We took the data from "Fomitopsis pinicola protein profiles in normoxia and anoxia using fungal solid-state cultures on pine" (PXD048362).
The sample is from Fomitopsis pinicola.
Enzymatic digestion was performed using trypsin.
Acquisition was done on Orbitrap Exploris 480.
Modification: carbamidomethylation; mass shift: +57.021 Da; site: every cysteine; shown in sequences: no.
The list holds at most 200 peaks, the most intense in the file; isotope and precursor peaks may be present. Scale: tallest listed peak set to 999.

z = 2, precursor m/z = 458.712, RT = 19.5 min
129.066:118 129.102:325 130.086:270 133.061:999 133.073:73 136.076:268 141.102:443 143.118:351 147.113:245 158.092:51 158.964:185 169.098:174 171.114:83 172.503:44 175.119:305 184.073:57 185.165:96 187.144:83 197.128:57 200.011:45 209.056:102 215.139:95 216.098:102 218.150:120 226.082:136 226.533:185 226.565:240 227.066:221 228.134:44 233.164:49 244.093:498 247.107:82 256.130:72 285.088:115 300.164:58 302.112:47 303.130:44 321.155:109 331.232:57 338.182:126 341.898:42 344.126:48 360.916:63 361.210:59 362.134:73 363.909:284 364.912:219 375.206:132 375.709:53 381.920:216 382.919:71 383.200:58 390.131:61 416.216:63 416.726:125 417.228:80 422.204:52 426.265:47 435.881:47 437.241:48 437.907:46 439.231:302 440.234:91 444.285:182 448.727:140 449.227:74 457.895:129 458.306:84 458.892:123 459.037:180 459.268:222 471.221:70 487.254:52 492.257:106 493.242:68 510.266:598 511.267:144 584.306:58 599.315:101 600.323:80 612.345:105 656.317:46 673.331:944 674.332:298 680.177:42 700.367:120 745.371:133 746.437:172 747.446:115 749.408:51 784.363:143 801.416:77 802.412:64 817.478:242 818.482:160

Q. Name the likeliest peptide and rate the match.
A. DQYATYR
Estimated probability: 0.99
Alternatives: nothing close

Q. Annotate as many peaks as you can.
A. 136.076 [imm Y], 158.092 [y(1)-17], 175.119 [y(1)], 216.098 [a(2)], 226.082 [b(2)-18], 244.093 [b(2)], 321.155 [y(2)-17], 338.182 [y(2)], 390.131 [b(3)-17], 422.204 [y(3)-17], 439.231 [y(3)], 440.234 [y(3)+i], 492.257 [y(4)-18], 493.242 [y(4)-17], 510.266 [y(4)], 511.267 [y(4)+i], 673.331 [y(5)], 674.332 [y(5)+i], 784.363 [y(6)-17]

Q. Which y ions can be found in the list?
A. y1, y2, y3, y4 and y5.